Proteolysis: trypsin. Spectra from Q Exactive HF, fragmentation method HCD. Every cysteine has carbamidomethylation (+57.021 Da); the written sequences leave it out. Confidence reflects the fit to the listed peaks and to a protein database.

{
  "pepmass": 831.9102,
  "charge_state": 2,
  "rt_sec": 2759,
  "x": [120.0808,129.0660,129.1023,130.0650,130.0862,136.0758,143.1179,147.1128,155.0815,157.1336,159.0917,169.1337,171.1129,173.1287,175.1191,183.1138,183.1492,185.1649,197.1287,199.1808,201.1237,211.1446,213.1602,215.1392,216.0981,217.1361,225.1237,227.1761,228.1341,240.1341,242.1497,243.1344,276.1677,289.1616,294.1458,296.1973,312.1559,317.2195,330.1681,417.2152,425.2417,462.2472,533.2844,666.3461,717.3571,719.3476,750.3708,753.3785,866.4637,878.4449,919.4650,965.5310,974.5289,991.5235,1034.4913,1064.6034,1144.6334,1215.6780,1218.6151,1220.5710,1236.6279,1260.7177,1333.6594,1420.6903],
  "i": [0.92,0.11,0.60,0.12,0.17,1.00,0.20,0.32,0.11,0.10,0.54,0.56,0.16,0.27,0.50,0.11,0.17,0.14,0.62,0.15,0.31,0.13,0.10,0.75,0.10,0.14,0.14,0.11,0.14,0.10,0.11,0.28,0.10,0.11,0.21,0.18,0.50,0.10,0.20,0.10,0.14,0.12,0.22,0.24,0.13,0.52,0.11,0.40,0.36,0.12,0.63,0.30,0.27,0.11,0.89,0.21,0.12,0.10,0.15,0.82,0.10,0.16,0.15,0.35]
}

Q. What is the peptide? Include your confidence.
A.
1. EISLWDSLGEAWTR (confidence 99%)

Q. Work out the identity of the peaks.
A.
175.12: y1 +R
276.17: y2 +T
462.25: y3 +W
533.28: y4 +A
719.35: y6 +GE
919.47: y8 +SL
1034.49: y9 +D
1220.57: y10 +W
1333.66: y11 +L
1420.69: y12 +S
243.13: b2 +EI
330.17: b3 +S
225.12: b2-18
312.16: b3-18
425.24: b4-18
215.14: a2
159.09: imm W
Looks chimeric with: YGPVFSVQLGSTPVVVLSGYEAVK (3+, m/z 832.78): y1 147.11, y3 317.22, b4 417.22, y6 666.35, y7 753.38, y8 866.46, b8 878.44, y9 965.53, b9 991.52, y10 1064.60, b12 1236.63, y12 1260.72